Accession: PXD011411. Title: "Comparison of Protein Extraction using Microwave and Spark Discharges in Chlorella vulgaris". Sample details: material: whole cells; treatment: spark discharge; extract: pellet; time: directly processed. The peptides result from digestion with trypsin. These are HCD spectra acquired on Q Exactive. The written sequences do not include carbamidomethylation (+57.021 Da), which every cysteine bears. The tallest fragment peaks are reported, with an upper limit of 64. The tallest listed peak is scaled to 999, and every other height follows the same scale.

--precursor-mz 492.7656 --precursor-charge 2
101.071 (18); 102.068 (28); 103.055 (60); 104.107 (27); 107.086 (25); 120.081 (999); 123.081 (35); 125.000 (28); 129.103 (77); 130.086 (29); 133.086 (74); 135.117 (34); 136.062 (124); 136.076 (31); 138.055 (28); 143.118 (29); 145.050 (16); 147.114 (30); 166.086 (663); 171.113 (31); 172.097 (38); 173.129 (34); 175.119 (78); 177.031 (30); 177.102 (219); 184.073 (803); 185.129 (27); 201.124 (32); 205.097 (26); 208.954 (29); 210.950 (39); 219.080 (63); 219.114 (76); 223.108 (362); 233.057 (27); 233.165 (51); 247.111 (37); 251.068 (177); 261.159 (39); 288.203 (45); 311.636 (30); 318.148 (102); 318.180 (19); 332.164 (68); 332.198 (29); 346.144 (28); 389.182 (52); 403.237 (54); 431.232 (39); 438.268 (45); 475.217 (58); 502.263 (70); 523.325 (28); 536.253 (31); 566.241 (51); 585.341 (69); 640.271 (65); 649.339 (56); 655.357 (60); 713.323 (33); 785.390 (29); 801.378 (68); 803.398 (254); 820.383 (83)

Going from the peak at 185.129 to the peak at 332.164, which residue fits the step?
The spacing of 147.035 matches methionine (M) with oxidation, whose residue mass is 147.035.

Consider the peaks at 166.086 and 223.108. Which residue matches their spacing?
For a gap of 57.022, the match is glycine (G), with residue mass 57.021.

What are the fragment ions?
166.086 y1 +F; 223.108 y2 +G; 185.129 b2 +LA; 332.164 b3 +M(ox); 431.232 b4 +V; 649.339 b6 +AF; 205.097 y2-H2O; 318.180 y3-H2O; 438.268 b5-CH4SO; 585.341 b6-CH4SO; 403.237 a4; 318.148 int(AM(ox)V); 332.198 int(AFL); 120.081 imm F

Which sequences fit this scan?
LAM(ox)VAFLGF - probable or LAM(ox)VAFIGF - outside chance
The I/L forms fit the peaks equally well.

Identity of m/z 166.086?
m/z 166.086 is identified as y1, representing the last residue (F), charge 1+.

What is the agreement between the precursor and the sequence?
The computed m/z is 492.7648; the error is therefore +1.6 ppm.